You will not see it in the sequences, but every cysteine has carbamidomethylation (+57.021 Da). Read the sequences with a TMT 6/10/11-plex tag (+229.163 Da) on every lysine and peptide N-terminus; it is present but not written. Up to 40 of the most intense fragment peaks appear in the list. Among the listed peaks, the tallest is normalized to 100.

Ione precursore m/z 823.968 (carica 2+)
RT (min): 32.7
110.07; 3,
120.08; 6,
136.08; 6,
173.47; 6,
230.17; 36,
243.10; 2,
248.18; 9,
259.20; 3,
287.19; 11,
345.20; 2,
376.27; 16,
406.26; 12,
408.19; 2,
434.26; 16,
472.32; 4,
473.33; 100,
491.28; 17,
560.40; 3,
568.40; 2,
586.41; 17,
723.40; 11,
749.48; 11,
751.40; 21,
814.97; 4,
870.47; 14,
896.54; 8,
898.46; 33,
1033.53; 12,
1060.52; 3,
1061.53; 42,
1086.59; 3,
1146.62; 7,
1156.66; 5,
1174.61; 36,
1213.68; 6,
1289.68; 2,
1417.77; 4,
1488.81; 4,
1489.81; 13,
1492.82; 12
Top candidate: GFGPYFYLPK
Chance of being right: 99%
Runners-up: n/a
Formula: C78[13C]8H121N13[15N]2O17
Calculated mass: 1645.9274 Da
Explained intensity: 87%
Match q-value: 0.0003
Organism: Chaetomium thermophilum
Residues whose order the peaks leave open: P4-Y5
Fragment matches:
376.27 → y1
473.33 → y2
586.41 → y3
749.48 → y4
896.54 → y5
1156.66 → y7
1213.68 → y8
287.19 → b1
434.26 → b2
491.28 → b3
751.40 → b5
898.46 → b6
1061.53 → b7
1174.61 → b8
568.40 → y3-H2O
259.20 → a1
406.26 → a2
723.40 → a5
870.47 → a6
1033.53 → a7
1146.62 → a8
814.97 → parent-H2O++
408.19 → internal-PYF
120.08 → imm F
136.08 → imm Y
230.17 → cleaved tag

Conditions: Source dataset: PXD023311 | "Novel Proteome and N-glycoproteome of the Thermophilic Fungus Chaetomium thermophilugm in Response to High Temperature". Species sampled: Thermochaetoides thermophila. Experimental condition: strain: CGMCC 3.17990; material: mycelium; medium: CCM medium; time: 3 days growth; temperature: 30, 50 and 55 °C mixed in one TMT set; fraction: 17. Protein digestion was performed with trypsin. The measurements used Q Exactive Plus as the mass spectrometer and HCD for fragmentation.